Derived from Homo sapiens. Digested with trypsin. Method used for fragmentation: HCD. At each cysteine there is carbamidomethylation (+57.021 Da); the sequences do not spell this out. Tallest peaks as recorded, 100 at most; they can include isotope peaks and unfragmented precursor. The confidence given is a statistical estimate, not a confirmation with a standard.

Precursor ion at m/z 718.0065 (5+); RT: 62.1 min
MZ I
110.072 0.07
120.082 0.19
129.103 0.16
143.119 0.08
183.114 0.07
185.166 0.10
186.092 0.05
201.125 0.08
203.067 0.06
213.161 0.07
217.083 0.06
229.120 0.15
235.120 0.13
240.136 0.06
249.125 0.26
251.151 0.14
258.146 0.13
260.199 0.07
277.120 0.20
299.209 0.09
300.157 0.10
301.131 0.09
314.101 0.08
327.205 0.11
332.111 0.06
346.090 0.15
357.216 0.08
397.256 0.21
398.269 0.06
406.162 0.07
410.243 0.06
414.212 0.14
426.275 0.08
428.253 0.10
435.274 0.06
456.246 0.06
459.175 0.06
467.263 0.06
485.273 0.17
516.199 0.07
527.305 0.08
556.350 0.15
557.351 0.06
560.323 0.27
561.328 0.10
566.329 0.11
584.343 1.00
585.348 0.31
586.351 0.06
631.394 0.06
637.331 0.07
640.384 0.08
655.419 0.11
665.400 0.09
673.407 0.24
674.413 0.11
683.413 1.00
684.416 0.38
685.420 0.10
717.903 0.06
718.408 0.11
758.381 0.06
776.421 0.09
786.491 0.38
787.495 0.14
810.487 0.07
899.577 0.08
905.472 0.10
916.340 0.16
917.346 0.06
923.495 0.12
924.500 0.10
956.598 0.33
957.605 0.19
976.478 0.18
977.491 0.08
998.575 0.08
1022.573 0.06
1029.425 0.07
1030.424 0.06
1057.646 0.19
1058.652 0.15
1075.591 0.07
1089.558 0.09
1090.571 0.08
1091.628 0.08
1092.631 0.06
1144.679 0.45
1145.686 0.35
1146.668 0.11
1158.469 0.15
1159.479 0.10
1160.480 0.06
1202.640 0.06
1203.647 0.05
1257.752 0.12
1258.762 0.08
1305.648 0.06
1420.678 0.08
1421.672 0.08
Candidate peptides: {"KEGIGVVLDSELPHLIGIDDDLLSTGIILYHLK": "high, 99%"}
Modified residues: none | Monoisotopic mass: 3584.9706 Da | Mass error: +7.1 ppm | Backbone bonds with an ion: 14 of 32 | Protein match: Kinesin-like protein KIF16B (KIF16B, Q96L93) | Order taken from the database: K1-E2, G3-I4, L8-L23, L32-K33
Peak assignments: 110.072 = H immonium, 129.103 = y1-H2O, 183.114 = internal LS-H2O, 185.166 = internal VL-CO, 201.125 = internal LS, 203.067 = internal DS, 213.161 = internal VL, 217.083 = internal SE, 229.120 = internal LD, 235.120 = internal PH, 240.136 = b2-H2O, 251.151 = internal HL, 258.146 = b2, 260.199 = y2, 300.157 = internal EGI, 301.131 = internal YH, 314.101 = internal DSE-H2O, 327.205 = internal GIGV, 332.111 = internal DSE, 346.090 = internal DDD, 397.256 = y3, 410.243 = b4-H2O, 428.253 = b4, 459.175 = internal IDDD, 467.263 = b5-H2O, 485.273 = b5, 556.350 = a6, 557.351 = a6+i, 560.323 = y4, 561.328 = y4+i, 566.329 = b6-H2O, 584.343 = b6, 585.348 = b6+i, 586.351 = b6+2i, 631.394 = internal PHLIGI, 655.419 = a7, 665.400 = b7-H2O, 673.407 = y5, 674.413 = y5+i, 683.413 = b7, 684.416 = b7+i, 685.420 = b7+2i, 786.491 = y6, 787.495 = y6+i, 899.577 = y7, 956.598 = y8, 957.605 = y8+i, 1057.646 = y9, 1058.652 = y9+i, 1144.679 = y10, 1145.686 = y10+i